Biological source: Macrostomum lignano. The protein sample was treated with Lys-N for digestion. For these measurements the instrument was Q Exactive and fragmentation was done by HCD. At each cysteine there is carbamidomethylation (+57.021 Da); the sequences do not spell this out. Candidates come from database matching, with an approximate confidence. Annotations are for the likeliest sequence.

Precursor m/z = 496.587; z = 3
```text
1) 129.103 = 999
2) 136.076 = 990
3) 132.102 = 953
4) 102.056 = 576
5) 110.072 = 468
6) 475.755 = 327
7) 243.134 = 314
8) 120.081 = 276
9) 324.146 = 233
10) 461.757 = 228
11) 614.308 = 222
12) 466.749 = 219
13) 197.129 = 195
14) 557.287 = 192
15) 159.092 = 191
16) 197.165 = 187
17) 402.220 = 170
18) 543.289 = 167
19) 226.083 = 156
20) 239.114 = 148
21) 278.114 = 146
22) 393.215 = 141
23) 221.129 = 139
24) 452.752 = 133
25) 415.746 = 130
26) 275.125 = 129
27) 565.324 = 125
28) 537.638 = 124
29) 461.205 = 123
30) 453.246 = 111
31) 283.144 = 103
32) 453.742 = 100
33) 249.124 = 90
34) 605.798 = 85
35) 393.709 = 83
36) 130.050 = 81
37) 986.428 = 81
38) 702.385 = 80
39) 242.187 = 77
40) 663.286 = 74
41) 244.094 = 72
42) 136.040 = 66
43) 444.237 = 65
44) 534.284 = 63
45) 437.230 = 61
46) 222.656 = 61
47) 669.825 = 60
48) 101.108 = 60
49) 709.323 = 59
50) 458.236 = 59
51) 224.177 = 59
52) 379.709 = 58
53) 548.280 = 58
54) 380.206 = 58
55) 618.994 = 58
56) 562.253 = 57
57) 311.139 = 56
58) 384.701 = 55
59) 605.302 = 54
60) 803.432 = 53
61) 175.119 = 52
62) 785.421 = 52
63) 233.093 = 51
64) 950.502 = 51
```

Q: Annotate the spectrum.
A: 132.102: y1 +L; 242.187: b2 +KI; 565.324: b4 +WH; 702.385: b5 +H; 803.432: b6 +T; 402.220: b6++; 950.502: b7 +F; 475.755: b7++; 557.287: b8++ +Y; 614.308: b9++ +N; 243.134: y2-H2O; 224.177: b2-H2O; 785.421: b6-H2O; 393.215: b6-H2O++; 393.709: b6-NH3++; 466.749: b7-H2O++; 548.280: b8-H2O++; 605.302: b9-H2O++; 605.798: b9-NH3++; 669.825: b10-H2O++; 101.108: a1; 221.129: internal TF-CO; 226.083: internal NE-H2O; 239.114: internal HT; 244.094: internal NE; 249.124: internal TF; 275.125: internal HH; 278.114: internal YN; 283.144: internal FY-CO; 311.139: internal FY; 324.146: internal WH; 437.230: internal IWH; 461.205: internal WHH; 562.253: internal WHHT; 102.056: imm(E); 110.072: imm(H); 120.081: imm(F); 136.076: imm(Y); 159.092: imm(W)

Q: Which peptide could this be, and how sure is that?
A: KIWHHTFYNEL (confident, 99%)

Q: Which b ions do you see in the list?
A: b2, b4, b5, b6, b7, b8 and b9.

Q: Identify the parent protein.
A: Sulfotransfer_1 domain-containing protein (A0A1I8G819), residues 703 to 713; the same sequence is also encoded elsewhere (other genes: 35).

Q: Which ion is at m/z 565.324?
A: The signal at m/z 565.324 corresponds to b4, namely the first 4 residues (KIWH), charge 1+.

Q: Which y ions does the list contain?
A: y1.